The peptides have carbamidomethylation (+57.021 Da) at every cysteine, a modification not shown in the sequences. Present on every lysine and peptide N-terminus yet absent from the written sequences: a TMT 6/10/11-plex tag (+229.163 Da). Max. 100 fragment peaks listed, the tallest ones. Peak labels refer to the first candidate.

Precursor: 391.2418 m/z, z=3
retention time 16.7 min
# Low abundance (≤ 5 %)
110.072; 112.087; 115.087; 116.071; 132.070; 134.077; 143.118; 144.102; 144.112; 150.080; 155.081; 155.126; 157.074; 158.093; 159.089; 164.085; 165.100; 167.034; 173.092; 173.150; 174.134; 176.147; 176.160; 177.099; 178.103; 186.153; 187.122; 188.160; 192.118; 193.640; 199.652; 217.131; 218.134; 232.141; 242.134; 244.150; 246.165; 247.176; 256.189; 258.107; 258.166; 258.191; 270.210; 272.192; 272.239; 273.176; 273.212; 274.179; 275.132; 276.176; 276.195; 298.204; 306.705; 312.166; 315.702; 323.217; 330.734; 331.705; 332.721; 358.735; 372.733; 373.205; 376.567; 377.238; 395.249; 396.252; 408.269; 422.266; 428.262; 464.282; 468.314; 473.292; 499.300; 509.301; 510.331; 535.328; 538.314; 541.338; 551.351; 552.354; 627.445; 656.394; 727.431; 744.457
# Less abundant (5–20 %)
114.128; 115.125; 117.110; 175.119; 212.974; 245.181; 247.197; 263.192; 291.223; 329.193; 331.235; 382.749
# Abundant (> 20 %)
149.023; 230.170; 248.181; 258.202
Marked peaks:
175.119	y1+
232.141	y2+
329.193	y3+
165.100	y3++
428.262	y4+
499.300	y5+
193.640	b1++
744.457	b5+
372.733	b5++
422.266	b6++
158.093	y1-NH3+
312.166	y3-NH3+
468.314	b2-NH3+
656.394	b4-NH3+
727.431	b5-NH3+
112.087	imm(R-NH3)
230.170	tag ion
Peptide call: RVSTAVPGR
Estimated probability: 90%
Lower-ranked matches: n/a
Modifications: only the fixed ones; Formula: C47[13C]4H91N16[15N]O14; Share of listed intensity explained: 20%; Bonds covered: 6 of 8; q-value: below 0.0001; Protein: Type IV pilus assembly protein PilM (Synpcc7942_2453, Q31KD6); Residues: 80-88; Precursor neutral mass: 1170.704 Da

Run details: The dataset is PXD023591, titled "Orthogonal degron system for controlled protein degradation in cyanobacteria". This sample is of Synechococcus elongatus PCC 7942 = FACHB-805 origin. Sample details: strain: PCC 7942; method: TMT labelling, nanoLC-MS/MS Q Exactive HF-X, HCD DDA; mixed conditions: uninduced, 2 h induced, 4 h induced degron system (3 replicates each). Proteolysis was carried out with trypsin.